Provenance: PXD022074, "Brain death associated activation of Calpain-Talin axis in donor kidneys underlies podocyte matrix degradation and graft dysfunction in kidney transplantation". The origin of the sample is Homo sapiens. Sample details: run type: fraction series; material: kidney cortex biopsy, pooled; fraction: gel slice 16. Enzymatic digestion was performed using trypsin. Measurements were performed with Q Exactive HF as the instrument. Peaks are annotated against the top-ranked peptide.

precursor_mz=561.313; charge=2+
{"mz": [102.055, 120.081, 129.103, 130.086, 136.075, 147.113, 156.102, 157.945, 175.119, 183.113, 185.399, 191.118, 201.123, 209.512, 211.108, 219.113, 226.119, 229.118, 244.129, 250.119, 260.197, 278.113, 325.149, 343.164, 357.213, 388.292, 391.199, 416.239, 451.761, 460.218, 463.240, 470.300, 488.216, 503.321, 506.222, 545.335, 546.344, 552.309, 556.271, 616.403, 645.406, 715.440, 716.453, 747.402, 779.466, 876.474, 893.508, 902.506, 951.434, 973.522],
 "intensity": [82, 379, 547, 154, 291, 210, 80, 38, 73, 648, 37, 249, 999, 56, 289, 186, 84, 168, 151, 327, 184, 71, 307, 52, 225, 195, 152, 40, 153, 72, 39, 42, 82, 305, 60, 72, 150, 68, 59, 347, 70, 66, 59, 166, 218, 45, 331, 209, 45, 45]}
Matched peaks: 147.113 [y1 +K], 260.197 [y2 +I], 388.292 [y3 +K], 503.321 [y4 +D], 616.403 [y5 +I], 779.466 [y6 +Y], 893.508 [y7 +N], 229.118 [b2 +EV], 343.164 [b3 +N], 506.222 [b4 +Y], 129.103 [y1-18], 130.086 [y1-17], 211.108 [b2-18], 325.149 [b3-18], 488.216 [b4-18], 102.055 [a1], 201.123 [a2], 552.309 [precursor-18^2+], 244.129 [int. DK], 250.119 [int. NY-28], 278.113 [int. NY], 357.213 [int. IDK], 391.199 [int. NYI], 470.300 [int. IDKI], 136.075 [Y immonium]
Peptide: EVNYIDKIK
Probability correct: 99%
Modifications: none
Intensity explained: 65%
Backbone bonds with an ion: 7 of 8
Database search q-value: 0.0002
Organism: Homo sapiens
Residues the ladder does not order: E1-V2